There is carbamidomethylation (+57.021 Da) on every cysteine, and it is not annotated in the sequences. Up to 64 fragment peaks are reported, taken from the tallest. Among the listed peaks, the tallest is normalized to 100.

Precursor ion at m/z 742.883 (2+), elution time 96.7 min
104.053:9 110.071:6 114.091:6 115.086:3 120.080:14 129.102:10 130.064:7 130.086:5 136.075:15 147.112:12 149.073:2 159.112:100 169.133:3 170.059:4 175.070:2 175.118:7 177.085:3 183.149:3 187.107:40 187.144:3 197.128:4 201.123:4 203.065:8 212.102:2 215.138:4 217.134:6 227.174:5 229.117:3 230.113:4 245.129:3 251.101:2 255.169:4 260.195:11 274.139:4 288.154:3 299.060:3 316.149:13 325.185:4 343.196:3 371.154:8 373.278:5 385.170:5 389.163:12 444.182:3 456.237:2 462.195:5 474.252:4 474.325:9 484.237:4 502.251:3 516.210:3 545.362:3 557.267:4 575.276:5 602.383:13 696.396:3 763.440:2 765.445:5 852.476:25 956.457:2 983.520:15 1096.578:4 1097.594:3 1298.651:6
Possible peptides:
1. SVSDLMSYGATLLK, confident
Modified residues: none
Matched intensity: 78%
Protein match: Urease subunit gamma (ureA, A0A0K2G9N5)
Neutral mass: 1483.751 Da
Order not fixed by the main ion series: S1-V2
Ions assigned: 147.112 = y1 | 260.195 = y2 | 373.278 = y3 | 474.325 = y4 | 545.362 = y5 | 602.383 = y6 | 765.445 = y7 | 852.476 = y8 | 983.520 = y9 | 1298.651 = y12 | 187.107 = b2 | 274.139 = b3 | 389.163 = b4 | 502.251 = b5 | 129.102 = y1-H2O | 130.086 = y1-NH3 | 371.154 = b4-H2O | 484.237 = b5-H2O | 159.112 = a2 | 474.252 = a5 | 175.070 = internal SD-CO | 187.144 = internal TL-CO | 197.128 = internal TL-H2O | 201.123 = internal DL-CO | 203.065 = internal SD | 212.102 = internal GAT-H2O | 215.138 = internal TL | 217.134 = internal LM-CO | 227.174 = internal LL | 229.117 = internal DL | 230.113 = internal GAT | 245.129 = internal LM | 251.101 = internal SY | 316.149 = internal SDL | 343.196 = internal GATL | 104.053 = imm M | 136.075 = imm Y

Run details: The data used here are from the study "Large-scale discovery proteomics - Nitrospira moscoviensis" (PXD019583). Organism(s): Nitrospira moscoviensis. Recorded for this sample: run type: fraction series; strain: M-1; genome: NZ_CP011801.1; material: cells; medium: NOB mineral salts medium with nitrite; setting: membrane bioreactor, steady state; extract: soluble protein fraction, high pH reversed-phase fractionated; fraction: high pH fraction 6. The protein sample was treated with trypsin for digestion. The measurements were made on Q Exactive.